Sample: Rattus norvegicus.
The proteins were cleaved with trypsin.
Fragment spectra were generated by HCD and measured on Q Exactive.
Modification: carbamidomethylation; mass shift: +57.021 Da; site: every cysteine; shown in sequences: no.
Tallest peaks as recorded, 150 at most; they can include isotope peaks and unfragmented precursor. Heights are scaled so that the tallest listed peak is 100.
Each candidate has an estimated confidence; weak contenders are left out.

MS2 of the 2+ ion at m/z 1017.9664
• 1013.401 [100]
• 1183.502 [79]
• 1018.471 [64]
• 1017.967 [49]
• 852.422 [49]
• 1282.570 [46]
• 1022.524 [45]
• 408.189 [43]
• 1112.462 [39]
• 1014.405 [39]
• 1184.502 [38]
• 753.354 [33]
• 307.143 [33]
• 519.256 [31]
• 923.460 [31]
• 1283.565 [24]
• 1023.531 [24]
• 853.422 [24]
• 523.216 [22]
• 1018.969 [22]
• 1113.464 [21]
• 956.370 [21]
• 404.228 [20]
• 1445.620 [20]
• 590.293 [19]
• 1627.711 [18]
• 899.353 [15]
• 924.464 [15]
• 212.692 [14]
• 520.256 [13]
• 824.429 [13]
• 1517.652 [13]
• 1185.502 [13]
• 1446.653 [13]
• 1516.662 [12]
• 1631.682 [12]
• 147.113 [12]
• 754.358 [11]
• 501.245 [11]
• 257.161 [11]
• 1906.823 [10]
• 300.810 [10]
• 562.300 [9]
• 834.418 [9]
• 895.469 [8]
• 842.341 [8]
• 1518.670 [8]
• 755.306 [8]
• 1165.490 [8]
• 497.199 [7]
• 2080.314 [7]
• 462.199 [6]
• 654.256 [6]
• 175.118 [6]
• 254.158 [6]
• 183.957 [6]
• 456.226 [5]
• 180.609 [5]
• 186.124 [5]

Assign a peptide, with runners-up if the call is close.
- KGAFDAYVAVGGGSTMDTCK (99%)

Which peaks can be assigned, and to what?
147.113: y1, 307.143: y2, 408.189: y3, 523.216: y4, 654.256: y5, 755.306: y6, 842.341: y7, 899.353: y8, 956.370: y9, 1013.401: y10, 1112.462: y11, 1183.502: y12, 1282.570: y13, 1445.620: y14, 1516.662: y15, 1631.682: y16, 1906.823: y19, 186.124: b2, 257.161: b3, 404.228: b4, 519.256: b5, 590.293: b6, 753.354: b7, 852.422: b8, 923.460: b9, 1022.524: b10, 1627.711: b17, 1165.490: y12-H2O, 501.245: b5-H2O, 834.418: b8-H2O, 562.300: a6, 824.429: a8, 895.469: a9, 1017.967: precursor^2, 497.199: int. FDAY, 520.256: b5 13C, 754.358: b7 13C, 853.422: b8 13C, 924.464: b9 13C, 1014.405: y10 13C, 1018.471: precursor^2 13C, 1018.969: precursor^2 13C2, 1023.531: b10 13C, 1113.464: y11 13C, 1184.502: y12 13C, 1185.502: y12 13C2, 1283.565: y13 13C, 1517.652: y15 13C